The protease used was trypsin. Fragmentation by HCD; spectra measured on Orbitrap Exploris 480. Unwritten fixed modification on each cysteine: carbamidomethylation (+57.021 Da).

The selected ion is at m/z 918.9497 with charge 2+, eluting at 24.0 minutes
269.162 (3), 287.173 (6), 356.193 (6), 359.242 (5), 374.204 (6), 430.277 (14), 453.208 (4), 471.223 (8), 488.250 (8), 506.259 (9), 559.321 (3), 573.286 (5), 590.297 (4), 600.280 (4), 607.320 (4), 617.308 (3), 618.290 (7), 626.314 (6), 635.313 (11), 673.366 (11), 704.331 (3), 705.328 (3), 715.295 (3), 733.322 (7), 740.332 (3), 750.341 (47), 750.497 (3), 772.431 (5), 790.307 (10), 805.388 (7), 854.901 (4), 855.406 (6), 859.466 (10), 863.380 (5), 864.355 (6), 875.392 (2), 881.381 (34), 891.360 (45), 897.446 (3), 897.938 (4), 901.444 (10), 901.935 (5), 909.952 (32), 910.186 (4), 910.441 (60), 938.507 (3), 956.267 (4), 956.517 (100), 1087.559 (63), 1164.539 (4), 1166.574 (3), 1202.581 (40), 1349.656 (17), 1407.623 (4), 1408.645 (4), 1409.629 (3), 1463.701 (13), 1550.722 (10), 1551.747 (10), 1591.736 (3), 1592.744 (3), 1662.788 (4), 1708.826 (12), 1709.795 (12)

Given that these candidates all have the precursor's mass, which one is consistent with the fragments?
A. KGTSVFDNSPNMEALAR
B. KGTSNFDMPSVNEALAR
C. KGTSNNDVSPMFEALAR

B, i.e. KGTSNFDMPSVNEALAR.

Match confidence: 99%
Annotated peaks:
ion	m/z
y9	956.517
y10	1087.559
p-NH3²⁺	910.441
b7	750.341
y11	1202.581
b8	881.381
p-H2O²⁺	909.952
y12	1349.656
y4	430.277
y13	1463.701
y16	1708.826
y6	673.366
b6	635.313
y8	859.466
y14	1550.722
b5	488.250
b5-NH3	471.223
b7-NH3	733.322
b6-NH3	618.290
b4	374.204
b3	287.173
y16²⁺+i	855.406
b4-H2O	356.193
b8-NH3	864.355
y3	359.242
b8-H2O	863.380
y7	772.431
b16	1662.788
a6	607.320
b11	1164.539
b13	1407.623
y16²⁺	854.901
b15+i	1592.744
b3-H2O	269.162
b15	1591.736
y5	559.321
b6-H2O	617.308
y9-H2O	938.507